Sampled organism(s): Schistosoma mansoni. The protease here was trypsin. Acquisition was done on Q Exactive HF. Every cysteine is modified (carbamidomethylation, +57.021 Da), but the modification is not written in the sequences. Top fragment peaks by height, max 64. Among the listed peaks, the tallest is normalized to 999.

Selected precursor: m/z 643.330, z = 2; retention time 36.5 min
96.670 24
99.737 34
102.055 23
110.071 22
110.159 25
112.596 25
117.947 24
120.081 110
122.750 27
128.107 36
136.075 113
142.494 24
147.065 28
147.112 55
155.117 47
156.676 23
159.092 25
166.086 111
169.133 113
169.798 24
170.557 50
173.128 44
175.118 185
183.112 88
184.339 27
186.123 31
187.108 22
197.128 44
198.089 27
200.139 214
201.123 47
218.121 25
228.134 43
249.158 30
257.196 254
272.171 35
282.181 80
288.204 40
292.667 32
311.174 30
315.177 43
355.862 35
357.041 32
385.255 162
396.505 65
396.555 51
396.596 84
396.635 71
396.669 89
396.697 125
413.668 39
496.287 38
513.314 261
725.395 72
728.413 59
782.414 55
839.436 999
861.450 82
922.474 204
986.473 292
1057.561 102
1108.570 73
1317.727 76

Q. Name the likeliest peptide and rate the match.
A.
* ISVM(+15.99)GGPDQPIR, probability 99%

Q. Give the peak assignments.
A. 175.118 [y_1]; 288.204 [y_2]; 385.255 [y_3]; 513.314 [y_4]; 725.395 [y_6]; 782.414 [y_7]; 839.436 [y_8]; 986.473 [y_9]; 201.123 [b_2]; 496.287 [y_4-NH3]; 922.474 [y_9-CH4SO]; 1108.570 [y_11-CH4SO]; 183.112 [b_2-H2O]; 282.181 [b_3-H2O]; 173.128 [a_2]; 187.108 [int SV]

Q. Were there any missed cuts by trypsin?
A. No site was missed.

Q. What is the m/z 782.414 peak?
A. Assignment for m/z 782.414: y_7, i.e. the last 7 residues (GPDQPIR), charge 1+.

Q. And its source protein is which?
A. Family C2 unassigned peptidase (C02 family) (A0A3Q0KBN6), residues 519 to 530.

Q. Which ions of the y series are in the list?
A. y1, y2, y3, y4, y6, y7, y8 and y9.